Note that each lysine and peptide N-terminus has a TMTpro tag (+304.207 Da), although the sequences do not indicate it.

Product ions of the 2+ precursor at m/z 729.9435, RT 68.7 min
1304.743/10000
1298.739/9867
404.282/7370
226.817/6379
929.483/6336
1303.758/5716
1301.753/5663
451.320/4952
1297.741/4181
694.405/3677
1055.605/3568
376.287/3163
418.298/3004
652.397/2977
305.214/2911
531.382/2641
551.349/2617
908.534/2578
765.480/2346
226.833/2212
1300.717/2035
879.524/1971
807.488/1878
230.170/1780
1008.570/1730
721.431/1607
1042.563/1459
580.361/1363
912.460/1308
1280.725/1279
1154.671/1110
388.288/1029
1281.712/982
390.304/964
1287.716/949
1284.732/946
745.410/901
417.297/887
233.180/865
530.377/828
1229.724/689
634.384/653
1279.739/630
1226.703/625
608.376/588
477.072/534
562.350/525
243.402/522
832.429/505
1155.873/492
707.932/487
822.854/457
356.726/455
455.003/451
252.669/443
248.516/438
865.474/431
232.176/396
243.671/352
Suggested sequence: VFTLNEK (99%)
PTMs: only the fixed ones | Theoretical neutral mass: 1457.8739 Da | Precursor mass error: -1.0 ppm | Matched intensity: 36% | Bonds covered: 6 of 6 | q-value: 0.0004 | Source protein: Putative helicase/SNF2 family domain protein (Bd1666, Q6MMG5) | Protein positions: 469-475 | Species: Bdellovibrio bacteriovorus | Observed mass: 1457.872 Da | Order not shown by the fragments: none
Fragment annotation: 305.214 is tag ion | 376.287 is a1 | 404.282 is b1 | 451.320 is y1 | 551.349 is b2 | 562.350 is y2-H2O | 580.361 is y2 | 634.384 is b3-H2O | 652.397 is b3 | 694.405 is y3 | 721.431 is prec-NH3++ | 765.480 is b4 | 807.488 is y4 | 879.524 is b5 | 908.534 is y5 | 1008.570 is b6 | 1055.605 is y6

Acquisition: Source species: Bdellovibrio bacteriovorus HD100. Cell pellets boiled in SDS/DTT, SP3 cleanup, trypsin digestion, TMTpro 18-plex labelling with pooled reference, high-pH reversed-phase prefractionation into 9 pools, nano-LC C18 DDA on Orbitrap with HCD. Recorded for this sample: strain: HD100 and K-12 MG1655; material: cell pellet; genotype: wild type; medium: Ca/HEPES buffer. Cleavage enzyme: trypsin. The experiment used Orbitrap Fusion Lumos as its mass spectrometer.